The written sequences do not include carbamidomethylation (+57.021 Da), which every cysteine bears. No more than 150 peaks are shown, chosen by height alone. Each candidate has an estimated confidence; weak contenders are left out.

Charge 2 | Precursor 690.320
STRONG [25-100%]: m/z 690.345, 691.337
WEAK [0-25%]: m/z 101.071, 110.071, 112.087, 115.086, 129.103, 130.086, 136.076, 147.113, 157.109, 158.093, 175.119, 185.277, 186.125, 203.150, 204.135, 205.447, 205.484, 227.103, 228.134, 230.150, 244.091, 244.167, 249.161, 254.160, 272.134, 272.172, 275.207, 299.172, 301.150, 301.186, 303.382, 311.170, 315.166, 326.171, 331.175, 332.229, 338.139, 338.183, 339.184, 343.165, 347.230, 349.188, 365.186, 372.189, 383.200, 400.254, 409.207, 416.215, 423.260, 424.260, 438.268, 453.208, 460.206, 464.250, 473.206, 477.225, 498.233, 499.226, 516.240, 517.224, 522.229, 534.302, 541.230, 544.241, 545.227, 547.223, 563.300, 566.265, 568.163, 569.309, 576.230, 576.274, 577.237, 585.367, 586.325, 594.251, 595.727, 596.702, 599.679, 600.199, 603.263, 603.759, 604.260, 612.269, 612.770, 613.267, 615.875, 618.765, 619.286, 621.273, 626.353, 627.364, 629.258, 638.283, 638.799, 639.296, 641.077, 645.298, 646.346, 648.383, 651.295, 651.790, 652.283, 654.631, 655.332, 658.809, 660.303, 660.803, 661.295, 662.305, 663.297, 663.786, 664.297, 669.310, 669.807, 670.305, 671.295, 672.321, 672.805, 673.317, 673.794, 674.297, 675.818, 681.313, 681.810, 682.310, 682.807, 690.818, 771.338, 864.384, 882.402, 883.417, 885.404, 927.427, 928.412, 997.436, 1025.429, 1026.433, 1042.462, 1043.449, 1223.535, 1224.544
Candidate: RPEDESGRDYR (confidence 0.99)
Mods: none
Elemental formula: C55H86N20O22
Calculated mass: 1378.6226 Da
From protein: Regulator of nonsense transcripts 3B (UPF3B, Q9BZI7)
Protein's organism: Homo sapiens
Stretches of unproven order: E5-G7
Explained peaks: immonium R-NH3 at 112.087; immonium Y at 136.076; y1-H2O at 157.109; y1-NH3 at 158.093; y1 at 175.119; b2 at 254.160; y2 at 338.183; y2 M+1 at 339.184; b3 at 383.200; y3 at 453.208; b4 at 498.233; y8^2+ at 499.226; b10-H2O^2+ at 594.251; b10^2+ at 603.263; y10-NH3^2+ at 603.759; y10-NH3^2+ M+1 at 604.260; y10^2+ at 612.269; y10^2+ M+1 at 612.770; y10^2+ M+2 at 613.267; precursor-H2O^2+ at 681.313; precursor-NH3^2+ at 681.810; precursor-NH3^2+ M+1 at 682.310; precursor-NH3^2+ M+2 at 682.807; b7 at 771.338; y7-H2O at 864.384; y7 at 882.402; b8 at 927.427; y8 at 997.436; b9-NH3 at 1025.429; b9-NH3 M+1 at 1026.433; b9 at 1042.462; y10 at 1223.535; y10 M+1 at 1224.544

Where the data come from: The analysed material came from Homo sapiens. Sample details: material: cells; extract: anti-Flag immunoprecipitation. Peptides were generated by digestion with trypsin. Acquisition: HCD on Q Exactive HF.